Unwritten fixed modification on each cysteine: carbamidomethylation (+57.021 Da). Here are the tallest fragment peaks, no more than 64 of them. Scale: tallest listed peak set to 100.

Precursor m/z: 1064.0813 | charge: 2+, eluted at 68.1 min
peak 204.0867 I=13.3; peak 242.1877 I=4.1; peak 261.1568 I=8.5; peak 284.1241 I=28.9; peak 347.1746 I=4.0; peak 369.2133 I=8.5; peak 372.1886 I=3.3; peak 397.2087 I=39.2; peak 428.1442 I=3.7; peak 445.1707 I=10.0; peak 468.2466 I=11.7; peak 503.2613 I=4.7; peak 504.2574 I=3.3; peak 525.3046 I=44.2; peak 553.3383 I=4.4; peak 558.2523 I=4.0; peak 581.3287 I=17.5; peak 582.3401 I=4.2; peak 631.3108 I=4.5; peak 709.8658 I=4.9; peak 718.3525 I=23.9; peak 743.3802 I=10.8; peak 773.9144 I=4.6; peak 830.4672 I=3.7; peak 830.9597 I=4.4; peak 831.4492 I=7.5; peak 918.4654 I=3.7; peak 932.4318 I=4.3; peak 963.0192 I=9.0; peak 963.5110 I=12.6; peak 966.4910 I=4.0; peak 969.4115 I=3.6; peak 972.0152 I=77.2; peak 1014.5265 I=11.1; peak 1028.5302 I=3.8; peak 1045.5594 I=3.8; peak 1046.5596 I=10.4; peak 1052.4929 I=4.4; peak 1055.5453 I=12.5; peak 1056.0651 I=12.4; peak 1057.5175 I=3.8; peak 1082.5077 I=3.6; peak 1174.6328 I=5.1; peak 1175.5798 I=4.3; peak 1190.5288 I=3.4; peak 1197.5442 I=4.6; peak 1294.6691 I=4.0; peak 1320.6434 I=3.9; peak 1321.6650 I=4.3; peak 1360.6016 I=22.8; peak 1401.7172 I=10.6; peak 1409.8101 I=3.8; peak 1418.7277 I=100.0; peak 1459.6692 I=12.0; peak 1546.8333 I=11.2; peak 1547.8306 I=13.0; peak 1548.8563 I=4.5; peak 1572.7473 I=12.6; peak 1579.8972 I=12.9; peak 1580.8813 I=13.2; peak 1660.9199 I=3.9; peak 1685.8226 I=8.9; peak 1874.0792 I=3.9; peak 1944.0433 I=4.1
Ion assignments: y3 at 261.1568; y5 at 503.2613; y6 at 631.3108; y7 at 718.3525; y10 at 1045.5594; y12 at 1321.6650; y13 at 1418.7277; y13++ at 709.8658; y14 at 1546.8333; y14++ at 773.9144; y15++ at 830.4672; y18++ at 972.0152; b5 at 468.2466; b6 at 581.3287; b13 at 1409.8101; y4-NH3 at 372.1886; y10-NH3 at 1028.5302; y13-NH3 at 1401.7172; y18-H2O++ at 963.0192; y18-NH3++ at 963.5110; a6 at 553.3383; prec-NH3++ at 1055.5453; int(LK) at 242.1877; int(PGQ(+0.98)) at 284.1241; int(LPGQ(+0.98)) at 397.2087; int(PGQ(+0.98)LK) at 525.3046; y14 iso1 at 1547.8306
Plausible peptides:
1) ALPGQ(+0.98)LKPFETLLSQNQGGK, 0.95
Modifications: deamidation on Q5
Elemental formula: C95H155N25O30
Calculated monoisotopic mass: 2126.1372 Da
Mass error: +5.1 ppm
Share of listed intensity explained: 64%
Cleavages seen: 10 of 19
Protein: Glutathione S-transferase P (GSTP1, P09211)
Location: 122-141
Taxon: Homo sapiens
Observed mass: 2126.148 Da
Order taken from the database: A1-L2, P3-Q5, F9-E10, T11-L13, N16-Q17, G18-K20

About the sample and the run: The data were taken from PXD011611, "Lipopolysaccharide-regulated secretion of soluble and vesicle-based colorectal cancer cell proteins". Sample species: Homo sapiens. Experimental condition: health: colorectal cancer. Peptides were produced with trypsin as the protease. The spectra come from Q Exactive, and fragmentation was by HCD.